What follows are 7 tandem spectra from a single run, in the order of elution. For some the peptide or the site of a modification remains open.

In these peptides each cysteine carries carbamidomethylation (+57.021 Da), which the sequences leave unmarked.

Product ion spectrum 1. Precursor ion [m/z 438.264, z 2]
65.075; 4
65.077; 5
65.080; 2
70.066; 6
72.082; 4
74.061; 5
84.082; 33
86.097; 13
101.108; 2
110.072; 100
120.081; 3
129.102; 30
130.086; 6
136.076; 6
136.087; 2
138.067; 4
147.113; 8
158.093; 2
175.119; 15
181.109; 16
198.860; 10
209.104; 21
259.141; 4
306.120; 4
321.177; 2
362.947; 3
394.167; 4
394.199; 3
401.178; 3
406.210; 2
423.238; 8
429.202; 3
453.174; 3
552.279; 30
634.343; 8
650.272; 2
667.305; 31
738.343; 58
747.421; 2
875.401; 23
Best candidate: KIAEISSK, probability 90%
Residues the ladder does not order: A3-I5
Interpreted peaks: y1 = 147.113, y3 = 321.177, y6 = 634.343, y7 = 747.421, y1-18 = 129.102, y1-17 = 130.086, a1 = 101.108, Imm-K-17 = 84.082, Imm-L/I = 86.097
Another precursor seems to contribute: HADEFTR, charge 2, m/z 438.20; its peaks: y1 = 175.119, b2 = 209.104, y3 = 423.238, b4 = 453.174, y4 = 552.279, y5 = 667.305, y6 = 738.343

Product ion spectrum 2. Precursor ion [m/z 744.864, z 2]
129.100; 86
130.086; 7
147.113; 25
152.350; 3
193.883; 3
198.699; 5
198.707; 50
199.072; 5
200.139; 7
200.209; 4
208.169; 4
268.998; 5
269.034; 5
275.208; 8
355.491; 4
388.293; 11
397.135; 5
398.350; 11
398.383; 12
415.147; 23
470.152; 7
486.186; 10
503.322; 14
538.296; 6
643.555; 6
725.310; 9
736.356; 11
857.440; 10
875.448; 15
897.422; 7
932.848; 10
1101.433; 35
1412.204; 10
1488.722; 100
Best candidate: (pyro)-QSSEAKEQDDLKK, probability 99%
Residues the ladder does not order: Q1-S2, S3-E4, E7-D9
Interpreted peaks: y1 = 147.113, y2 = 275.208, y3 = 388.293, y4 = 503.322, y7 = 875.448, b2 = 199.072, b4 = 415.147, b5 = 486.186, b10 = 1101.433, y1-17 = 130.086, y7-18 = 857.440, b4-18 = 397.135, b7-18 = 725.310, precursor-17^2 = 736.356, precursor = 1488.722

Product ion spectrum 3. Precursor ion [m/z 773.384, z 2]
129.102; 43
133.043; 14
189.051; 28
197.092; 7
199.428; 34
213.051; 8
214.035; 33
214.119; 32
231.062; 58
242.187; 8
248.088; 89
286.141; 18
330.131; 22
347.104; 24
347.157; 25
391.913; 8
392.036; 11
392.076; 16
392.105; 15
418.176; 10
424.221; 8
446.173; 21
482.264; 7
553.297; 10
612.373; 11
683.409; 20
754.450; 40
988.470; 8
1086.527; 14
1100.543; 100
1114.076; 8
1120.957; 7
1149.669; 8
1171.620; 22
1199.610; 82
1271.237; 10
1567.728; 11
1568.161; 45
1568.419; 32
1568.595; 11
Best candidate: IKELQAACEGVVND, probability 99%
Residues the ladder does not order: I1-K2, E3-Q5, C8-G10, N13-D14
Interpreted peaks: y2 = 248.088, y3 = 347.157, b2 = 242.187, b5 = 612.373, b6 = 683.409, b7 = 754.450, b10 = 1100.543, b11 = 1199.610, y2-17 = 231.062, y3-17 = 330.131, a11 = 1171.620, int. VN = 214.119, int. EGV = 286.141, int. CEG = 347.104, int. CEGV = 446.173, Imm-C(cam) = 133.043

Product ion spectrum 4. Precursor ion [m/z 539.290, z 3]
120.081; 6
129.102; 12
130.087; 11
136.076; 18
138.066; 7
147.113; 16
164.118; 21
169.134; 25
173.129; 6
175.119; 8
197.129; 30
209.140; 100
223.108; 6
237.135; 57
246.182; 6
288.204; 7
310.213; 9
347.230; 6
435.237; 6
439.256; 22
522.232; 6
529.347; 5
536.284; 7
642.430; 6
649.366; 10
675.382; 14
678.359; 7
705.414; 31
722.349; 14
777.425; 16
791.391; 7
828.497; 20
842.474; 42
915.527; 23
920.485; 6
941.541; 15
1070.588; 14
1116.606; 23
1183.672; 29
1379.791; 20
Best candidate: HSDVTVTVQLTPYR, probability 90%
Residues the ladder does not order: H1-V8, P12-Y13
Interpreted peaks: y1 = 175.119, y3 = 435.237, y4 = 536.284, y5 = 649.366, y6 = 777.425, b5-18 = 522.232, b7-18 = 722.349, Imm-Y = 136.076

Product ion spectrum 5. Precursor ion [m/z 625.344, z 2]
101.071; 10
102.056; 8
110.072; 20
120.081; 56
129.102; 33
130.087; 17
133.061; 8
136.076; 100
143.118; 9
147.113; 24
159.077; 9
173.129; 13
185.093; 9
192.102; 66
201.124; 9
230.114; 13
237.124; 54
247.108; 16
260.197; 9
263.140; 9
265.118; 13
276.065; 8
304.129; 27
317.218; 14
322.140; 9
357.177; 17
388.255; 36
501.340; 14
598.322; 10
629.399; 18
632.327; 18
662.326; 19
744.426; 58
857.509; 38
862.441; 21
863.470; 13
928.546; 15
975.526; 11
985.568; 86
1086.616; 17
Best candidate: YTGALDQIAGIK, probability 99%
Residues the ladder does not order: none
Interpreted peaks: y1 = 147.113, y2 = 260.197, y3 = 317.218, y4 = 388.255, y5 = 501.340, y6 = 629.399, y7 = 744.426, y8 = 857.509, y9 = 928.546, y10 = 985.568, y11 = 1086.616, b2 = 265.118, b3 = 322.140, y1-18 = 129.102, y1-17 = 130.087, b2-18 = 247.108, b3-18 = 304.129, a2 = 237.124, int. TG = 159.077, int. TGA = 230.114, int. LDQ = 357.177, Imm-Q = 101.071, Imm-Y = 136.076

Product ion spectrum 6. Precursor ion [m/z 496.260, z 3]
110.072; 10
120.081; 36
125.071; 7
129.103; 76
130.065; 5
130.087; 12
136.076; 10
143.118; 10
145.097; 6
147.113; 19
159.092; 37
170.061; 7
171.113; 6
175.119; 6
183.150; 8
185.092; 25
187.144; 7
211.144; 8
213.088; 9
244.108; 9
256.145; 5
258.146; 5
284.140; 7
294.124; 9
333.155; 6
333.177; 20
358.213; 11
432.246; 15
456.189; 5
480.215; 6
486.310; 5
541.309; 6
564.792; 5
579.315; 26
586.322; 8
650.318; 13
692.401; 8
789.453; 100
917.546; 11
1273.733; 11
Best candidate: FGYSAVVLGLGEM(ox)K, probability 60%
Interpreted peaks: y1 = 147.113, y4 = 480.215, y6 = 650.318, y1-18 = 129.103, y1-17 = 130.087, y6-64 = 586.322, Imm-F = 120.081, Imm-Y = 136.076
Another precursor seems to contribute: DPWGIKPLFVGEK, charge 3, m/z 495.94; its peaks: b2 = 213.088, y3 = 333.177, y4 = 432.246, b4 = 456.189, y5 = 579.315, y6 = 692.401, y7 = 789.453, y8 = 917.546, y11 = 1273.733

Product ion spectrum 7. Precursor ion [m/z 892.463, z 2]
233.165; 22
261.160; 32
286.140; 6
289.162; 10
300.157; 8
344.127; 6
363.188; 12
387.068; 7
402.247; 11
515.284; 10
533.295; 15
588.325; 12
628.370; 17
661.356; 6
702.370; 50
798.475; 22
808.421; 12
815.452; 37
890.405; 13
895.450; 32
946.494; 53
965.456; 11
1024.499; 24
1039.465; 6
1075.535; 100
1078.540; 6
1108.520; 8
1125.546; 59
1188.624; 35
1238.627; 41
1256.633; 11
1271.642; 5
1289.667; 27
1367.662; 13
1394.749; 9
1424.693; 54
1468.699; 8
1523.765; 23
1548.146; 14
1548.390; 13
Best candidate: LFVGELTESFQGISEK, probability 99%
Residues the ladder does not order: L1-F2, G12-I13, S14-K16
Interpreted peaks: y3 = 363.188, y5 = 533.295, y6 = 661.356, y7 = 808.421, y8 = 895.450, y9 = 1024.499, y10 = 1125.546, y11 = 1238.627, y12 = 1367.662, y13 = 1424.693, y14 = 1523.765, b2 = 261.160, y5-18 = 515.284, y10-17 = 1108.520, a2 = 233.165, int. VGE = 286.140, int. GEL = 300.157

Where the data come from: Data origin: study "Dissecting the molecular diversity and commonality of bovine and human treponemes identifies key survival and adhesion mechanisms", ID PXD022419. The sample: organism: Treponema phagedenis; material: cell pellet. Proteolysis was carried out with trypsin. Which instrument? Q Exactive.